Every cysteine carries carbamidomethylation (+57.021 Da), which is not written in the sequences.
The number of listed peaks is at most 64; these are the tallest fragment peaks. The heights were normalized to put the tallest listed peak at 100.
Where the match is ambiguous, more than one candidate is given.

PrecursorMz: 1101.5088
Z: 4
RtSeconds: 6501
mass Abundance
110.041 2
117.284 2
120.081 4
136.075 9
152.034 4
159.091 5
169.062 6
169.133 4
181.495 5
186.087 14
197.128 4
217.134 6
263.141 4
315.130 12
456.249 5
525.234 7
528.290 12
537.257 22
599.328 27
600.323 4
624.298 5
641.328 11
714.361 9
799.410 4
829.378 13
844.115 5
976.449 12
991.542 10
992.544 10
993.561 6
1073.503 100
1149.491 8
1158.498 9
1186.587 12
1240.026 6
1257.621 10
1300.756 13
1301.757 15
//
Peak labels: 528.290 [y5], 599.328 [y6], 714.361 [y7], 829.378 [y8], 976.449 [y9], 1073.503 [y10], 537.257 [y10++], 1186.587 [y11], 1257.621 [y12], 186.087 [b2], 315.130 [b3], 641.328 [b6], 169.062 [b2-NH3], 525.234 [b5-NH3], 624.298 [b6-NH3], 263.141 [internal VY], 456.249 [internal ELNV], 120.081 [imm F], 136.075 [imm Y], 159.091 [imm W]
Candidate: GQELNVVYLSADADSSDAEKHFSDMSWYALPFDDAPGQAR
Confidence in the match: very likely
Molecular formula: C193H280N50O67S
Calculated monoisotopic mass: 4401.9761 Da
Mass error: +6.8 ppm
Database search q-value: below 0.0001

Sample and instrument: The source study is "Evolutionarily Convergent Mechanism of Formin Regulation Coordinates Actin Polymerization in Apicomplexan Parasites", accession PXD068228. The sample is from Toxoplasma gondii ME49. Recorded for this sample: strain: ME49; extract: in-gel tryptic digest. Enzymatic digestion was performed using trypsin. MS instrument: Orbitrap Eclipse.